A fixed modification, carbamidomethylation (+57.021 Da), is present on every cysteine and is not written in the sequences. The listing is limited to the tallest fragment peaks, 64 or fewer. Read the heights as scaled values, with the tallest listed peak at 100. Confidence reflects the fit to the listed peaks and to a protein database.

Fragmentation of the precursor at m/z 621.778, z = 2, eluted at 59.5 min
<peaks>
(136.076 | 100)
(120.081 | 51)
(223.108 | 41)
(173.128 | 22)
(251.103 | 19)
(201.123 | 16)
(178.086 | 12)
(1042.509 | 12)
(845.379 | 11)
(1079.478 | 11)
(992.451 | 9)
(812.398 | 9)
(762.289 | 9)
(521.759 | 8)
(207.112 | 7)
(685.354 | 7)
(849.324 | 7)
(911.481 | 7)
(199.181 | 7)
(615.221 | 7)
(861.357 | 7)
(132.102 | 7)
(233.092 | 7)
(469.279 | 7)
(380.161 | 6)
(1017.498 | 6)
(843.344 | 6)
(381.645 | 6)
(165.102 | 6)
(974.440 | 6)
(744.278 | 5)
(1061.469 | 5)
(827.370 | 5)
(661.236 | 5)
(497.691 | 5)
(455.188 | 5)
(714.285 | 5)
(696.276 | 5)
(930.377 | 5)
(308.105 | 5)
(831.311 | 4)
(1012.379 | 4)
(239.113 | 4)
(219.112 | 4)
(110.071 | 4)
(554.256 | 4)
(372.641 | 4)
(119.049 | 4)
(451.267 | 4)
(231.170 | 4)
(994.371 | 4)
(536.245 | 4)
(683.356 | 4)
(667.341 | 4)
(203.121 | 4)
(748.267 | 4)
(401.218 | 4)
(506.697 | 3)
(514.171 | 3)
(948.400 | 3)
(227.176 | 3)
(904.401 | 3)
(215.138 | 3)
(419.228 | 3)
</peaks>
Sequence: YSFCTDHTVL
Probability correct: 99%
Next best: none
Calculated mass: 1241.5387 Da | Backbone bonds with an ion: 7 of 9 | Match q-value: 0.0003 | Organism: Homo sapiens | Peptide ends: one end was not made by the enzyme | Residues the ladder does not order: T5-D6, H7-T8
Peak identities: y1 at 132.102; y2 at 231.170; y4 at 469.279; y6 at 685.354; y7 at 845.379; y8 at 992.451; y9 at 1079.478; b2 at 251.103; b8 at 1012.379; b8++ at 506.697; y4-H2O at 451.267; y6-H2O at 667.341; y7-H2O at 827.370; y8-H2O at 974.440; y9-H2O at 1061.469; b2-H2O at 233.092; b3-H2O at 380.161; b8-H2O at 994.371; b8-H2O++ at 497.691; a2 at 223.108; internal TV-CO at 173.128; internal TV at 201.123; internal HT at 239.113; internal FC at 308.105; internal TDHT at 455.188; internal CTDH at 514.171; immonium H at 110.071; immonium F at 120.081; immonium Y at 136.076

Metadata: The sample analysed here came from Homo sapiens. Sample conditions: material: synovial fluid; clinical group: knee osteoarthritis. Peptides were generated by digestion with trypsin. MS instrument: Q Exactive HF-X | fragmentation: HCD.